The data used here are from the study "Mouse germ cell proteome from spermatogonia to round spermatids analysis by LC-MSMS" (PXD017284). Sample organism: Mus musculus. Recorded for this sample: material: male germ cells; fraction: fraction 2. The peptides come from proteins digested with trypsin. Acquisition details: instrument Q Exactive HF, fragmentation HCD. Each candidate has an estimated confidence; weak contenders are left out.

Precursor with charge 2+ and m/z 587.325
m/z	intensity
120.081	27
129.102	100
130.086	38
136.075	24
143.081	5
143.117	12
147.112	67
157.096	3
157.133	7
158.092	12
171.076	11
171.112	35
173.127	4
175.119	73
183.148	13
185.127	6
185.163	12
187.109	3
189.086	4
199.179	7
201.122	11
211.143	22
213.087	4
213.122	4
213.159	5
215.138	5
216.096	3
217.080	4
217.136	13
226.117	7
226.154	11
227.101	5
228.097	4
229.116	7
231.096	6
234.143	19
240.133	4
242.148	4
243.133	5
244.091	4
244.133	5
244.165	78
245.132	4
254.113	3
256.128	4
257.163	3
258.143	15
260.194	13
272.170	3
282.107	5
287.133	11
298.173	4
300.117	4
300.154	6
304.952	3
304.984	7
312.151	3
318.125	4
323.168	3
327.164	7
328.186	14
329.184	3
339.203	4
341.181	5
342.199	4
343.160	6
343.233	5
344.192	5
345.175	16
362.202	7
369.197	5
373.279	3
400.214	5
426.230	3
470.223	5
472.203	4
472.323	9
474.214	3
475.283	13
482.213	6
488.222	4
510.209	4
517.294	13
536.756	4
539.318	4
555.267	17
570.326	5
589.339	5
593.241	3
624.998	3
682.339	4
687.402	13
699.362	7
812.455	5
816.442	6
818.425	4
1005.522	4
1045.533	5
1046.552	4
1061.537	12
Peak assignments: {"147.112": "y1 +K", "234.143": "y2 +S", "362.202": "y3 +Q", "475.283": "y4 +L", "1045.533": "y9", "244.133": "b2 +KD", "699.362": "b6", "812.455": "b7 +L", "129.102": "y1-H2O", "130.086": "y1-NH3", "344.192": "y3-H2O", "345.175": "y3-NH3", "400.214": "y7-H2O(2+)", "226.117": "b2-H2O", "227.101": "b2-NH3", "339.203": "b3-H2O", "682.339": "b6-NH3", "341.181": "b6-H2O(2+)", "342.199": "int EVL", "343.160": "int DLN", "472.203": "int DLNE"}
Proposed peptide: KDLNEVLQSK - 0.99
Modified residues: none; Elemental formula: C50H88N14O18; Share of listed intensity explained: 32%; Bonds covered: 6 of 9; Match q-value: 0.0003; Residues the ladder does not order: L3-V6